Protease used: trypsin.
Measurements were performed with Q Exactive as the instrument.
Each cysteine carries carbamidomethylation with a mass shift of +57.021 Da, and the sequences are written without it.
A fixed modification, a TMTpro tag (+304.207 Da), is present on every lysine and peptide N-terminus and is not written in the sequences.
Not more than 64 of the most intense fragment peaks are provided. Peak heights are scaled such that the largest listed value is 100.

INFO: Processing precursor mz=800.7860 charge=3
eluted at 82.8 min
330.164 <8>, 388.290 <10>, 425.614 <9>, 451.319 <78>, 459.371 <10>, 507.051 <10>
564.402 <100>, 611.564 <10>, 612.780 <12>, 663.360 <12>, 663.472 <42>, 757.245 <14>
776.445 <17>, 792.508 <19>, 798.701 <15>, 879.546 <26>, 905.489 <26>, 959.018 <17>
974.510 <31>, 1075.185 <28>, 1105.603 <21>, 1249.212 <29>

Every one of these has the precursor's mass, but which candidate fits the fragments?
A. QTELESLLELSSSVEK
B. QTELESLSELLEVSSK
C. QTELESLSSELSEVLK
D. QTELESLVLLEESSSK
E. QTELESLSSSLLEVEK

QTELESLSSELSEVLK, option C.

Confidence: 0.99
Peak annotations:
330.164: LES internal
451.319: y1
564.402: y2
663.360: b3
663.472: y3
776.445: b4
792.508: y4
879.546: y5
905.489: b5
974.510: b6-H2O
1105.603: b7